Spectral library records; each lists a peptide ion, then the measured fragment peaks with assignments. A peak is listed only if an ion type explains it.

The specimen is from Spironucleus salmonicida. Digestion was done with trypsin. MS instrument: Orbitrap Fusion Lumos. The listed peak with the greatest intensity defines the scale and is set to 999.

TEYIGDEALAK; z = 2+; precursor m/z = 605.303
    703.360=999 "y7"
    231.097=762 "b2"
    979.507=665 "y9"
    203.102=528 "a2"
    816.444=513 "y8"
    394.160=275 "b3"
    136.075=217 "immonium Y"
    249.159=190 "internal YI-CO"
    531.312=129 "y5"
    373.134=104 "internal GDEA"
    402.270=94 "y4"
    331.233=86 "y3"
    218.149=82 "y2"
    646.339=62 "y6"
    277.154=37 "internal YI"
    316.114=33 "internal DEA"
    201.086=32 "internal EA"
    302.097=31 "internal GDE"
    129.102=24 "y1-H2O"
    147.112=23 "y1"
    314.171=23 "internal EAL"
    376.150=22 "b3-H2O"
    130.086=18 "y1-NH3"
    1090.539=18 "y10-H2O"
    1108.549=16 "y10"
Confidence: 99%